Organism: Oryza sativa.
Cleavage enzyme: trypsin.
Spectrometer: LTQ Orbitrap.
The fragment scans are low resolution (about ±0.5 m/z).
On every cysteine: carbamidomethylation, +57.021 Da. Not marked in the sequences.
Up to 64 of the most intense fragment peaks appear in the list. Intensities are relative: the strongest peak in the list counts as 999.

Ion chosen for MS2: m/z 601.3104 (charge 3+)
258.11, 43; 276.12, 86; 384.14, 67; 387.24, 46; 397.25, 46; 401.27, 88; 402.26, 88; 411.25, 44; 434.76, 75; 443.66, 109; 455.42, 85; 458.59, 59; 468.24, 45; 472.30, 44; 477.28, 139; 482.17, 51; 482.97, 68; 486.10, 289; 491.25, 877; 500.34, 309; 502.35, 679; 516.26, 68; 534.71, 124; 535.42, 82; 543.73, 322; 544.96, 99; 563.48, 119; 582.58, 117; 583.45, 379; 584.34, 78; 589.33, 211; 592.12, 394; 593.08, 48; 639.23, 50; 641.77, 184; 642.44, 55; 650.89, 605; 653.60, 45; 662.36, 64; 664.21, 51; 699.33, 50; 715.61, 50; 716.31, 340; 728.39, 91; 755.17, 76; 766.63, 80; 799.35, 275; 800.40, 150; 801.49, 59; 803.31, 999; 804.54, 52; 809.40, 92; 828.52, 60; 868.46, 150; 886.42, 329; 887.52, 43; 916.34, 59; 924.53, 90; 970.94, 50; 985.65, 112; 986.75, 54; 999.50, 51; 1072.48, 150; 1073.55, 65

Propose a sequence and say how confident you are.
KAIENTAASISDVPEEK
P(correct): 0.99

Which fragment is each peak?
y(2)+ 276.12
y(6)+ 716.31
y(7)+ 803.31
y(7)++ 402.26
y(8)+ 916.34
b(7)+ 728.39
b(8)+ 799.35
b(9)+ 886.42
b(9)++ 443.66
b(10)+ 999.50
b(10)++ 500.34
b(11)++ 543.73
b(13)++ 650.89
y(2)-H2O+ 258.11
y(3)-H2O+ 387.24
b(6)-H2O+ 639.23
b(9)-H2O+ 868.46
b(10)-H2O++ 491.25
b(11)-H2O++ 534.71
b(13)-H2O++ 641.77
y(9)++ or y(4)+ 502.35
b(8)+ isotope 800.40
b(9)+ isotope 887.52

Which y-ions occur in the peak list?
y2, y6, y7 and y8.

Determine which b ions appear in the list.
b7, b8, b9, b10, b11 and b13.